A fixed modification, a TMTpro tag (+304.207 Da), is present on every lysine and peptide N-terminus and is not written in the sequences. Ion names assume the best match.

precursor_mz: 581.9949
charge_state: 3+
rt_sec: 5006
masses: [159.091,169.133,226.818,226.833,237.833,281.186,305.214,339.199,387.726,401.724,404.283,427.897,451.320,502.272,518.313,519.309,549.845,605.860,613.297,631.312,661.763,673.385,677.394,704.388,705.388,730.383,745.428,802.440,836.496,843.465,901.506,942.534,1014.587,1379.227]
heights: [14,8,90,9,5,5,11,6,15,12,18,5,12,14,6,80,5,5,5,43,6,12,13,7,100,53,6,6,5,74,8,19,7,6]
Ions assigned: 502.272: y4+, 631.312: y5+, 730.383: y6+, 843.465: y7+, 942.534: y8+, 404.283: b1+, 519.309: b2+, 705.388: b3+, 802.440: b4+, 901.506: b5+, 1014.587: b6+, 613.297: y5-H2O+, 677.394: a3+, 159.091: W immonium, 305.214: cleaved tag
ID: VDWPVLVENVNR [99%]
Calculated mass: 1742.9640 Da | Precursor error: -0.7 ppm | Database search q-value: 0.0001 | Organism: Bdellovibrio bacteriovorus | Measured neutral mass: 1742.963 Da | Order taken from the database: N9-R12

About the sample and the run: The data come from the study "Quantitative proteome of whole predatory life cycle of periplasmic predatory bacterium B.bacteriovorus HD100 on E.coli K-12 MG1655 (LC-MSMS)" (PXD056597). Source organism: Bdellovibrio bacteriovorus HD100. Proteolytic enzyme: trypsin. The peptides were measured on Orbitrap Fusion Lumos.